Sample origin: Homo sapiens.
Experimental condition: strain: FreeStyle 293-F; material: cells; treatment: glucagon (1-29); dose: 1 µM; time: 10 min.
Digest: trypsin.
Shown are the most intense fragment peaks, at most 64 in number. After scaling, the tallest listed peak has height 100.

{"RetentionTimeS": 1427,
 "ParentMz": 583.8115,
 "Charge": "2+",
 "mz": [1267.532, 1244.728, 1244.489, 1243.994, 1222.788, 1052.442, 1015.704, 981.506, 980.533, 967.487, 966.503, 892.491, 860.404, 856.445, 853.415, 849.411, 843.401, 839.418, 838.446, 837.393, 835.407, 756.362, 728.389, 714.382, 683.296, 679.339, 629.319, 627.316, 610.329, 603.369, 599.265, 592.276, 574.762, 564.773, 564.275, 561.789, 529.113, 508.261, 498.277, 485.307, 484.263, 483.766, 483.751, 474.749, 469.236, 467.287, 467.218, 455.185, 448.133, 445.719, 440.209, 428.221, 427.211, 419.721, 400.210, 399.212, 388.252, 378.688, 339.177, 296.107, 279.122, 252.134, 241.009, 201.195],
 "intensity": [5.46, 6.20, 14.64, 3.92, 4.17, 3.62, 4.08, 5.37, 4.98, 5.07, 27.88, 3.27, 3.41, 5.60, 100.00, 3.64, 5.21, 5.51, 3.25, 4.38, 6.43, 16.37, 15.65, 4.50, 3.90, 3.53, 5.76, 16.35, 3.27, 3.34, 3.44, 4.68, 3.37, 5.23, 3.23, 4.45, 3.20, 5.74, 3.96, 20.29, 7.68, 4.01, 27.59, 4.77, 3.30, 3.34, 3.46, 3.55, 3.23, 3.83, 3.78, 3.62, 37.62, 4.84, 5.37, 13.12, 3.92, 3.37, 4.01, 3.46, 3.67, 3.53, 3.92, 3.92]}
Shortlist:
* TVLPEEVHSR	99%
Mods: none | Molecular formula: C50H83N15O17 | Calculated monoisotopic mass: 1165.6091 Da | Error: -0.6 ppm | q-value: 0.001 | Taxon: Homo sapiens | Observed mass: 1165.608 Da | Termini: one end was not made by the enzyme | Order taken from the database: T1-V2, H8-R10
Annotated peaks: 378.69 (y6²⁺); 399.21 (y3); 427.21 (y7²⁺); 474.75 (y8-H2O²⁺); 483.75 (y8²⁺); 498.28 (y4); 592.28 (int PEEVH); 627.32 (y5); 756.36 (y6); 835.41 (y7-H2O); 853.42 (y7); 966.50 (y8)